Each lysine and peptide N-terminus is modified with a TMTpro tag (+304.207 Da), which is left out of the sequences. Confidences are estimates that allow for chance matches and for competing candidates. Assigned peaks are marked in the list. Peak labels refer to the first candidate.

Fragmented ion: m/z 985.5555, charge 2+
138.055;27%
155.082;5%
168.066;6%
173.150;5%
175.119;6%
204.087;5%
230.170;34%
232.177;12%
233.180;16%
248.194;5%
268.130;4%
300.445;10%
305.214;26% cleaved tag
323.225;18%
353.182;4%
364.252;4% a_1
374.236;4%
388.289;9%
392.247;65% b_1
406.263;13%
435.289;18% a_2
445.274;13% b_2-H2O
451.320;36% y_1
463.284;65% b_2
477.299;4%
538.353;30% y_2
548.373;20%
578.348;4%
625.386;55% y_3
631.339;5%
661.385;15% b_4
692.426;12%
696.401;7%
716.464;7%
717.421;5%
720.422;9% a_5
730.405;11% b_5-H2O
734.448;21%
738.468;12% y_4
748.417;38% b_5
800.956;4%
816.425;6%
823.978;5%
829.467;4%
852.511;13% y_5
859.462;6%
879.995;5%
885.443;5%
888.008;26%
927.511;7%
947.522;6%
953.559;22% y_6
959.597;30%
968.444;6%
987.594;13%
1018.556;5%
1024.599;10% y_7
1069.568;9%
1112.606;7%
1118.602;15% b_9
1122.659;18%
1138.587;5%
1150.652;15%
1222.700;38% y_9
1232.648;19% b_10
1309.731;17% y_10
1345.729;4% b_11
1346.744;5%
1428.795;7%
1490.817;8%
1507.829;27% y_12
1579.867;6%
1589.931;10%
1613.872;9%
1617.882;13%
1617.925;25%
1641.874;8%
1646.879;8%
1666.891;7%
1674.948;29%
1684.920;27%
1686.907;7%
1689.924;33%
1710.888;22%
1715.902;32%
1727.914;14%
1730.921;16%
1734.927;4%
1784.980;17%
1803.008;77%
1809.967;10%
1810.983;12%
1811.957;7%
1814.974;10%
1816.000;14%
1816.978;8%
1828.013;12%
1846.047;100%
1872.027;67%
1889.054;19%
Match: SAPTSPTATNISSK (0.99)
Mods: only the fixed ones; Formula: C72[13C]14H146N18[15N]4O29; Monoisotopic mass: 1969.0977 Da; Backbone bonds with an ion: 11 of 13; From protein: Inactive tyrosine-protein kinase PEAK1 (PEAK1, Q9H792); Taxon: Homo sapiens; Observed mass: 1969.096 Da; Residues whose order the peaks leave open: P3-T4, P6-T7

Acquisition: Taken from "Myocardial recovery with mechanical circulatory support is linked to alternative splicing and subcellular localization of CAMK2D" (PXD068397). The sample analysed here came from Homo sapiens. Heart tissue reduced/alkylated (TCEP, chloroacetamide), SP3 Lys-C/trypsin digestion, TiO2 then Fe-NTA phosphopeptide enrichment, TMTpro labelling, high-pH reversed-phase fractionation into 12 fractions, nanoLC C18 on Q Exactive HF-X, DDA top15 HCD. Protease for the digest: trypsin. The mass spectrometer used for acquisition was Q Exactive HF-X. Processing: isotope clusters collapsed and converted to charge 1; other peaks left as measured.